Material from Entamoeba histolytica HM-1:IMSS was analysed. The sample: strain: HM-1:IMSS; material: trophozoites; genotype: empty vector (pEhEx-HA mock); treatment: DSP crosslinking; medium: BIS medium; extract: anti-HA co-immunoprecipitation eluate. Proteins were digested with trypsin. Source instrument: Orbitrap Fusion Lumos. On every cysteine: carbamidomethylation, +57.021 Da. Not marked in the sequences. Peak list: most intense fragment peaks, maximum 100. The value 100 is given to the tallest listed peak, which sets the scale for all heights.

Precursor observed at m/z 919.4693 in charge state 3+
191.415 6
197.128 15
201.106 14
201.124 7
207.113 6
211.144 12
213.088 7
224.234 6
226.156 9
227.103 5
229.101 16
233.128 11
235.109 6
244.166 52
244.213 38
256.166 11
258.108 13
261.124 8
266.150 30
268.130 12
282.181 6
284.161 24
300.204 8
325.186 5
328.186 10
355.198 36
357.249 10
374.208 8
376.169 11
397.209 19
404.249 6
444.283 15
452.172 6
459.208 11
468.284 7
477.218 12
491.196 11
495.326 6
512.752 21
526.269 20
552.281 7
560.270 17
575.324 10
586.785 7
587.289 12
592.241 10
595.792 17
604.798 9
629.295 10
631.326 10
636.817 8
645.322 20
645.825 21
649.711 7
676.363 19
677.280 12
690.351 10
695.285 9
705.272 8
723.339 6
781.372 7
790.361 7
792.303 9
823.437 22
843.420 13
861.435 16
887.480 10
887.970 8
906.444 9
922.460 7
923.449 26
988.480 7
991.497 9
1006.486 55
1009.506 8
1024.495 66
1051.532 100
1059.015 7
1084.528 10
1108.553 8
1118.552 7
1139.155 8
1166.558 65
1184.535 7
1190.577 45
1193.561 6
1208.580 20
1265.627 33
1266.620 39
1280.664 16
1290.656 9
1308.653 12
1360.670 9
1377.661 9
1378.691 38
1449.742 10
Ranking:
  YPLADYSLTPSVAIVDPMFTMSLPK (prob. 0.99)
Error: +0.3 ppm
Matched intensity: 63%
Bond coverage: 18 of 24
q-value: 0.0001
Neutral mass: 2755.386 Da
Marked peaks: y9 (1051.532), b9 (1024.495), y10 (1166.558), b9-H2O (1006.486), y2 (244.166), b11-H2O (1190.577), y11 M+1 (1266.620), b13 (1378.691), int PSVA (355.198), y11 (1265.627), int PSV-H2O (266.150), b8 (923.449), int PSV (284.161), y7 (823.437), y9²⁺ (526.269), b11 (1208.580), int PLAD (397.209), y6 (676.363), b5 (560.270), int PM (229.101), y4 (444.283), int PM-CO (201.106), int PMFT (477.218), int PL (211.144), a2 (233.128), int DPMF (491.196), int PMF (376.169), y3 (357.249), y5 (575.324), int IVD (328.186), y13 (1449.742), int PMFTMS (695.285), b13-H2O (1360.670), y2-H2O (226.156), b2 (261.124), b3 (374.208), int PSVAI (468.284), int SL (201.124), int DP (213.088), b6 (723.339), int PLA (282.181)